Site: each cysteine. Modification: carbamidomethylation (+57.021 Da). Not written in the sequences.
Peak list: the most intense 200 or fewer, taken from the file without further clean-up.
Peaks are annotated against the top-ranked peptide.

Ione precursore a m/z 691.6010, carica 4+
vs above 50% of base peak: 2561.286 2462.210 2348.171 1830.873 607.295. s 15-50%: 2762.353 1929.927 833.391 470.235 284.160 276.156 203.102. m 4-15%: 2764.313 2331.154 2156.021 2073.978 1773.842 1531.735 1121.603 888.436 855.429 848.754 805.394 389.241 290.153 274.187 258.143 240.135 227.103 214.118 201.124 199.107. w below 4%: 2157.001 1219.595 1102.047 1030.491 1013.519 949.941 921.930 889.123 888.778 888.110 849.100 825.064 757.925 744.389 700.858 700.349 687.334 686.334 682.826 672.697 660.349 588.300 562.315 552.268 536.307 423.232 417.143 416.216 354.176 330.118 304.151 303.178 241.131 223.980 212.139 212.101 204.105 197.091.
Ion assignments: 276.156 -> y2 +EK, 389.241 -> y3 +I, 536.307 -> y4 +F, 2348.171 -> y19, 2462.210 -> y20 +N, 2561.286 -> y21 +V, 888.110 -> y22^3 +T, 203.102 -> b2 +TT, 416.216 -> b4 +VN, 258.143 -> y2-H2O, 2331.154 -> y19-NH3, 284.160 -> b3-H2O, 199.107 -> int PE-CO, 201.124 -> int TV, 212.101 -> int NP, 214.118 -> int VN, 227.103 -> int PE, 744.389 -> int PEKFIE, 204.105 -> b2 iso1
Ranking:
- TTVNPMGYDRDRPEQLPEKFIEK	fairly high, 90%
Modifications: none
Bond coverage: 7 of 22
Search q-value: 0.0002
From protein: Phosphomevalonate dehydratase large subunit (NVIE_012770, A0A060HQS0)
Taxon: Nitrososphaera viennensis
Neutral mass: 2762.375 Da
Order taken from the database: P5-K19, E22-K23

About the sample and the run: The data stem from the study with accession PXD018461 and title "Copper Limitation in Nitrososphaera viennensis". Sample from Nitrososphaera viennensis EN76. Sample details: strain: EN76; material: cells; treatment: copper limitation (TETA chelator); time: 13 days; extract: TRIzol protein extract. The proteins were cleaved with trypsin. What were the spectra measured on? Q Exactive Plus. Fragment peaks have been charge-reduced to 1+ wherever their charge could be determined.